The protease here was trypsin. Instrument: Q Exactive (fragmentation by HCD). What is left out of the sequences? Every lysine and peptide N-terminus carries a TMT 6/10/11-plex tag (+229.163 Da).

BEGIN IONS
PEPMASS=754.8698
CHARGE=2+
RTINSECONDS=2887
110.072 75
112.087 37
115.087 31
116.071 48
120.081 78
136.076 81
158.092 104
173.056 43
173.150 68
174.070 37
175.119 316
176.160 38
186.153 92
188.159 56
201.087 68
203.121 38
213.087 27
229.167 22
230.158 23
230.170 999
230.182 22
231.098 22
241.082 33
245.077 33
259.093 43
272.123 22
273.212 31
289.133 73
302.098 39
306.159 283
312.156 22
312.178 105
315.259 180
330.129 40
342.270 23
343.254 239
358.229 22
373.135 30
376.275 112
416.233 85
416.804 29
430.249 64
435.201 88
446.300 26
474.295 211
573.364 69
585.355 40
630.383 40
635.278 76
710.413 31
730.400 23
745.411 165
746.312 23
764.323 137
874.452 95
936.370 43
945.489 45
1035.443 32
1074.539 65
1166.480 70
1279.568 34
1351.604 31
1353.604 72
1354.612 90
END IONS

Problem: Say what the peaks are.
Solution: 112.087 is immonium R-NH3; 158.092 is y1-NH3; 173.056 is internal GD; 175.119 is y1; 201.087 is internal EA; 230.170 is cleaved tag; 231.098 is internal EE-CO; 241.082 is internal EE-H2O; 245.077 is internal DE; 259.093 is internal EE; 272.123 is internal VGD; 289.133 is y2-NH3; 302.098 is internal GDE; 306.159 is y2; 315.259 is a1; 330.129 is internal EAE; 343.254 is b1; 373.135 is internal GDEA; 435.201 is y3; 446.300 is a2; 474.295 is b2; 573.364 is b3; 630.383 is b4; 635.278 is y5; 745.411 is b5; 746.312 is y6-H2O; 764.323 is y6; 874.452 is b6; 936.370 is y8; 945.489 is b7; 1035.443 is y9; 1074.539 is b8; 1166.480 is y10

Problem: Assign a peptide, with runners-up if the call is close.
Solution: IMVGDEAEEMR - 99%

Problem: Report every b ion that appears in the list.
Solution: b1, b2, b3, b4, b5, b6, b7 and b8.

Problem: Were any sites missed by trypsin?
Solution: None were missed.